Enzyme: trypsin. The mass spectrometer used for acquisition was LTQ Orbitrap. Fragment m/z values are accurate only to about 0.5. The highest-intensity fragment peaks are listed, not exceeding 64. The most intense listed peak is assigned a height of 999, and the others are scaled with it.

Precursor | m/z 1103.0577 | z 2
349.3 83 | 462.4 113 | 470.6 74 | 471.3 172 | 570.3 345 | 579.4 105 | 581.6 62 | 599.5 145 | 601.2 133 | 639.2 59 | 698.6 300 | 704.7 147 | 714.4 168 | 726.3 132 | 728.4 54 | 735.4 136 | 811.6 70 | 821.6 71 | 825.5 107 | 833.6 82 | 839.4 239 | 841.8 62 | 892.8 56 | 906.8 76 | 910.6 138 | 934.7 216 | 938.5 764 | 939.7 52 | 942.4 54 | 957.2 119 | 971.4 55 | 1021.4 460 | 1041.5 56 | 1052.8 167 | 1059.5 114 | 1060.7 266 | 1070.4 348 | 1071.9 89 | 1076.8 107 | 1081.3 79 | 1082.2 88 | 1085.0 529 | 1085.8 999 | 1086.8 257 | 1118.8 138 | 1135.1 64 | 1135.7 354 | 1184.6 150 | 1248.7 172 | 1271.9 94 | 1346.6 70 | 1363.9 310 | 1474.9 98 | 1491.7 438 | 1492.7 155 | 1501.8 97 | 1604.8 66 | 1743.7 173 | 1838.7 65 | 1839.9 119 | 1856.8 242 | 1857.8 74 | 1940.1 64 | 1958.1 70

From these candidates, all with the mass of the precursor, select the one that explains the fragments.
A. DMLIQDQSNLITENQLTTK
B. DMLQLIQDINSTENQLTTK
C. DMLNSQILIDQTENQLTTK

Answer B: DMLQLIQDINSTENQLTTK.

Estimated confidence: secure, 99%
Interpreted peaks: y3+ 349.3 | y4+ 462.4 | b4-NH3+ 471.3 | b5+ 601.2 | y6+ 704.7 | b6+ 714.4 | b7-NH3+ 825.5 | y7+ 833.6 | y8+ 934.7 | y9+ 1021.4 | b9-H2O+ 1052.8 | b9+ 1070.4 | y10+ 1135.7 | b10+ 1184.6 | y11+ 1248.7 | y12-NH3+ 1346.6 | y12+ 1363.9 | y13+ 1491.7 | y13+ isotope 1492.7 | b13+ 1501.8 | y14+ 1604.8 | b15+ 1743.7 | b16-NH3+ 1839.9 | b16+ 1856.8 | b16+ isotope 1857.8 | b17-H2O+ 1940.1 | b17+ 1958.1